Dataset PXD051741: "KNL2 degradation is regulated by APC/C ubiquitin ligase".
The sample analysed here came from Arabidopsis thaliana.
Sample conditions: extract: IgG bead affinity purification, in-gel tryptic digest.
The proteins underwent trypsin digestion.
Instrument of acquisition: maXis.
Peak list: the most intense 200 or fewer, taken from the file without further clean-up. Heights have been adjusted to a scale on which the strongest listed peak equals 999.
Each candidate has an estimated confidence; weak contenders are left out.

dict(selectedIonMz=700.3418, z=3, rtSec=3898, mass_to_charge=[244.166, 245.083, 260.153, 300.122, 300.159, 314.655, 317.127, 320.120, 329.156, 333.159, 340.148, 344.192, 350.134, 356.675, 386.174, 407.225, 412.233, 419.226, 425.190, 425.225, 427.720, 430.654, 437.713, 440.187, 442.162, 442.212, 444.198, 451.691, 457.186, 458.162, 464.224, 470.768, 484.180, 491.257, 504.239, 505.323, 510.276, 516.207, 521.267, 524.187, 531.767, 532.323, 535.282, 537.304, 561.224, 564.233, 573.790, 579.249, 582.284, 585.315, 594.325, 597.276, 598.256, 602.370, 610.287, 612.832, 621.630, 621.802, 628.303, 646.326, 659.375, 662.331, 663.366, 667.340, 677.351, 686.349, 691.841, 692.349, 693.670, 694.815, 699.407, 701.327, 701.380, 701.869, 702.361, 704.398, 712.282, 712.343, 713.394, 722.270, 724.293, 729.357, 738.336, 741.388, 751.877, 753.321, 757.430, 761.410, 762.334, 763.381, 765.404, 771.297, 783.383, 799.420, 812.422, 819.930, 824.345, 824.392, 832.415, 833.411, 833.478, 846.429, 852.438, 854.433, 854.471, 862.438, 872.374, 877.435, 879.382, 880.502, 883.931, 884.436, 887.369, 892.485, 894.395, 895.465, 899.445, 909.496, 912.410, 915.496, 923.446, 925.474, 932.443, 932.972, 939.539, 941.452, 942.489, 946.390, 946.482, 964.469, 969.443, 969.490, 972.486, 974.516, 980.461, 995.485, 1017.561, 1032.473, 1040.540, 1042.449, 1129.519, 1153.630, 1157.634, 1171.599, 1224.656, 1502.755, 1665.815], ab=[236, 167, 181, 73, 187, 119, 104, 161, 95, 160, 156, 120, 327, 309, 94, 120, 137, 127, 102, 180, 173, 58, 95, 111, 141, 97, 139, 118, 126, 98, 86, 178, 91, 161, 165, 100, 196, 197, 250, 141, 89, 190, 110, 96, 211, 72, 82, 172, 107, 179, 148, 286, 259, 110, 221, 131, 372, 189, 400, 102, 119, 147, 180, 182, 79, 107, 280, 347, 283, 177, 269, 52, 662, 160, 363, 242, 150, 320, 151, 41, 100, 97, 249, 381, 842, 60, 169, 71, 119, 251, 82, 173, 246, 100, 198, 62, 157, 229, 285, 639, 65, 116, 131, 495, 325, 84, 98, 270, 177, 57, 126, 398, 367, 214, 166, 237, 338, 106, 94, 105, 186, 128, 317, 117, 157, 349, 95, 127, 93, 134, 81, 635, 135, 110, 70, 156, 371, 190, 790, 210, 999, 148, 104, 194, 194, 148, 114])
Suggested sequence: AFNTYYDALADLLQSEHK (high)
Mods: none
Calculated mass: 2098.0007 Da
Mass error: +1.3 ppm
Intensity explained: 26%
Cleavages seen: 10 of 17
Identified fragments:
y5^2 314.655
b3 333.159
YDA internal 350.134
y7-NH3^2 419.226
YYD internal 442.162
b5-H2O 579.249
b5 597.276
y5-H2O 610.287
y11^2 612.832
y5 628.303
y6 741.388
y13^2 751.877
y14-H2O^2 824.392
y14^2 833.411
y7 854.471
y15^2 883.931
y16-NH3^2 932.443
b8 946.390
y8 969.490
y9 1040.540
b9-NH3 1042.449
y10 1153.630
y11 1224.656
y13 1502.755
y14 1665.815